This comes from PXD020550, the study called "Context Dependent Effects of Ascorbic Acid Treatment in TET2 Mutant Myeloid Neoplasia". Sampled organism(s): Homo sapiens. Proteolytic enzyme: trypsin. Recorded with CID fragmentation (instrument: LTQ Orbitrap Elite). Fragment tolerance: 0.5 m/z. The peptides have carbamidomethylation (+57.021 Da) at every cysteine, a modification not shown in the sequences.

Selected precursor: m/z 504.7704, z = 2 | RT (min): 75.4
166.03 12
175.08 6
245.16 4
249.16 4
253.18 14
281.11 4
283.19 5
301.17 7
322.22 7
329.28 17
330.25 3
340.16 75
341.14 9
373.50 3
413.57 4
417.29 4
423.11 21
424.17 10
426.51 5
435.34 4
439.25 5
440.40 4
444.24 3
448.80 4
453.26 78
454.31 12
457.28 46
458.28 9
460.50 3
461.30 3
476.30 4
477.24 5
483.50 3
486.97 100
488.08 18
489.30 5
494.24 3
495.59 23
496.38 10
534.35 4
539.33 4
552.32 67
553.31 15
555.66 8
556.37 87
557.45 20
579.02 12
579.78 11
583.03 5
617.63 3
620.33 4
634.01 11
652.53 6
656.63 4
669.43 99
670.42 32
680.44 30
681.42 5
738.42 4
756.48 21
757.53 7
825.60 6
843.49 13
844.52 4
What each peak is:
| m/z | ion |
|---|---|
| 166.03 | y1 +F |
| 253.18 | y2 +S |
| 340.16 | y3 +S |
| 453.26 | y4 +L |
| 552.32 | y5 +V |
| 680.44 | y6 +Q |
| 329.28 | b4 |
| 457.28 | b5 +Q |
| 556.37 | b6 +V |
| 669.43 | b7 +L |
| 756.48 | b8 +S |
| 843.49 | b9 +S |
| 322.22 | y3-H2O |
| 435.34 | y4-H2O |
| 534.35 | y5-H2O |
| 439.25 | b5-H2O |
| 539.33 | b6-NH3 |
| 738.42 | b8-H2O |
| 301.17 | a4 |
| 454.31 | y4+i |
| 458.28 | b5+i |
| 553.31 | y5+i |
| 557.45 | b6+i |
| 670.42 | b7+i |
| 681.42 | y6+i |
| 757.53 | b8+i |
| 844.52 | b9+i |
Best candidate: SGAIQVLSSF
Assignment confidence: 99%
Modified residues: none | Calculated mass: 1007.5288 Da | Error: -2.5 ppm | Intensity explained: 67% | Bond coverage: 6 of 9 | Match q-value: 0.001 | Observed mass: 1007.526 Da | Cleavage: one end was not made by the enzyme